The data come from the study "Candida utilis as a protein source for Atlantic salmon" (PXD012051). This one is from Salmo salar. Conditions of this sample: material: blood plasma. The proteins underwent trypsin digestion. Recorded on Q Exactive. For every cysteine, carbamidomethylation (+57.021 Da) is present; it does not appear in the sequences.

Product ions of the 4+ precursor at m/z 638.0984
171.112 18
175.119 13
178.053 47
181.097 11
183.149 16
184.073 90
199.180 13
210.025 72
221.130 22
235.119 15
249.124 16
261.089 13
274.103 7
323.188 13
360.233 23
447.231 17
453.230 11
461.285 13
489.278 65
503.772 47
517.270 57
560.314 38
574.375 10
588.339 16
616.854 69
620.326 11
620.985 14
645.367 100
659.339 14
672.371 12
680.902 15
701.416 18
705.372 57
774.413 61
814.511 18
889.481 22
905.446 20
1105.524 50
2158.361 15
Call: LPTFVDVPHLLLVAEMEGVEGRK, 99%
Modified residues: none
Monoisotopic mass: 2548.3723 Da
Intensity explained: 57%
From protein: Complement C4 (LOC106573398, A0ABM3EVL7)
Observed mass: 2548.364 Da
Ions assigned: 171.112: internal VA, 183.149: a(2), 221.130: internal TF-CO, 235.119: internal PH, 249.124: internal TF, 261.089: internal EM, 323.188: y(6)++, 360.233: y(3), 453.230: y(8)++, 461.285: internal PHLL, 489.278: y(4), 503.772: b(9)++, 560.314: b(10)++, 588.339: y(5), 616.854: b(11)++, 645.367: y(6), 659.339: y(12)++, 774.413: y(7), 889.481: y(16)++, 905.446: y(8), 1105.524: y(10)